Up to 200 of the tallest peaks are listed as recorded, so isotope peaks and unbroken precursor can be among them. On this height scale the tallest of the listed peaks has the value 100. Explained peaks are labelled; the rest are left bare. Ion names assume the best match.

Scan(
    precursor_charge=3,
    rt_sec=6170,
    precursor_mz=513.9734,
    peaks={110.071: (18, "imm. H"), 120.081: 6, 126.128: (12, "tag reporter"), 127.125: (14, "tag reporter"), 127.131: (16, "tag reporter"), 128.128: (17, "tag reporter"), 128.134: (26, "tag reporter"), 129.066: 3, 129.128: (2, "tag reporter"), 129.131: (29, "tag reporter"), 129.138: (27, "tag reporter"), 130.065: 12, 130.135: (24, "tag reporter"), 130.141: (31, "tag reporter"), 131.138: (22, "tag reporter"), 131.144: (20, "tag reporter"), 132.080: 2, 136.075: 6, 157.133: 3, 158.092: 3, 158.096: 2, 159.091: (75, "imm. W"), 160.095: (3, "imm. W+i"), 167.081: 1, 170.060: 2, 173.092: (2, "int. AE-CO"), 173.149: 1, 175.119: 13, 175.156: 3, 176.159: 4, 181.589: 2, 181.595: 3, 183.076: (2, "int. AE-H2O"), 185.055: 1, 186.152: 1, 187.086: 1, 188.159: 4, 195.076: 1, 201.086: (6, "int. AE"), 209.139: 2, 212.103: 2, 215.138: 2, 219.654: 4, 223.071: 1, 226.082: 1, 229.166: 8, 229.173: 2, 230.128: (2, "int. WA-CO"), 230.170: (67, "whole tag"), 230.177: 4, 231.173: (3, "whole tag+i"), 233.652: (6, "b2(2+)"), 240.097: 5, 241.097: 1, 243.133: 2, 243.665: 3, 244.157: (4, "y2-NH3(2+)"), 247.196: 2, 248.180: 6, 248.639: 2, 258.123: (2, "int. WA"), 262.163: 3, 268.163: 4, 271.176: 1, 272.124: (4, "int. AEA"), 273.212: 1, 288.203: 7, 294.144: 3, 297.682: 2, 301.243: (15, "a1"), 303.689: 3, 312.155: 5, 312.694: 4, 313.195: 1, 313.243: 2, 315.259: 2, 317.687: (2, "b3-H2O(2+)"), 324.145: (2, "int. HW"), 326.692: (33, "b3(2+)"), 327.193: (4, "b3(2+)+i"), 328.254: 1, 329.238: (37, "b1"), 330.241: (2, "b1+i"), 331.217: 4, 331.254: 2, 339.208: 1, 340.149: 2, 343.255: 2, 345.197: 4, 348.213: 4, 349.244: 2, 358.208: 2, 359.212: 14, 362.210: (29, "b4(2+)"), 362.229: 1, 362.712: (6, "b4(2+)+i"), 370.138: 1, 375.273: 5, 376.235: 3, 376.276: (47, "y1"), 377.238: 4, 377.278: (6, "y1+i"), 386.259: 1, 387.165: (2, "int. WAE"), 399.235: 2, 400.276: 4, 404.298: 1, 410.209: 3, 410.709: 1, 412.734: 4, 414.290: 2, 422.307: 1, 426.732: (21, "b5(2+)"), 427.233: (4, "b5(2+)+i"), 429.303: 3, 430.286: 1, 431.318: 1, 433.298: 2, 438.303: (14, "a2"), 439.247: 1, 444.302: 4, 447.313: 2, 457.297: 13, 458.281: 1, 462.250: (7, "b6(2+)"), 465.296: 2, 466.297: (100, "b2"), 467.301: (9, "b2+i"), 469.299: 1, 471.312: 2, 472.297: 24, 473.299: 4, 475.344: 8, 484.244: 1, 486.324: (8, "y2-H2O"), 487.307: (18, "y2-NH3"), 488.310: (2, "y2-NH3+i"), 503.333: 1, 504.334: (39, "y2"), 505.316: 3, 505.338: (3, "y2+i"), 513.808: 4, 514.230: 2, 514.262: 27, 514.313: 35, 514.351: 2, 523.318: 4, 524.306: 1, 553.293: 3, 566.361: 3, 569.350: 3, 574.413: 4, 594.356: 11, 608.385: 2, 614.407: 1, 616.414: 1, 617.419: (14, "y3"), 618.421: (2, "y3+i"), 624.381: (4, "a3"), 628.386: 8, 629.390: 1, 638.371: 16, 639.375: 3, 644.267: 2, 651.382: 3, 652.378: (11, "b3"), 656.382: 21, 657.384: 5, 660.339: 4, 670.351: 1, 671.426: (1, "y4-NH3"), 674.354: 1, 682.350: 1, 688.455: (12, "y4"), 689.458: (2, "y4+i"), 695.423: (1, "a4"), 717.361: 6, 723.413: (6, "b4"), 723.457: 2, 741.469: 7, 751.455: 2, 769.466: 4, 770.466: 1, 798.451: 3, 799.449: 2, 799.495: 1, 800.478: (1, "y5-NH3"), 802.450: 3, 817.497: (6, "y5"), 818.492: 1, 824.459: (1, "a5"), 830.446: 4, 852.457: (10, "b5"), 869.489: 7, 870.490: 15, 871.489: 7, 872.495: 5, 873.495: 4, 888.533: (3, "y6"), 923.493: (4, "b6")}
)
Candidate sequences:
#1 (+229.16)-VHWAEALQK(+229.16) (confidence 0.99)
PTMs: a TMT 6/10/11-plex tag on the N-terminus and a TMT 6/10/11-plex tag on K9
Explained intensity: 62%
Backbone bonds with an ion: 8 of 8
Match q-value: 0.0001
Neutral mass: 1538.898 Da

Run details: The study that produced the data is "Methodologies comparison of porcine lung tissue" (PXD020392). Organism(s): Sus scrofa domesticus. enzyme=trypsin. MS instrument: Orbitrap Fusion Lumos | fragmentation: HCD.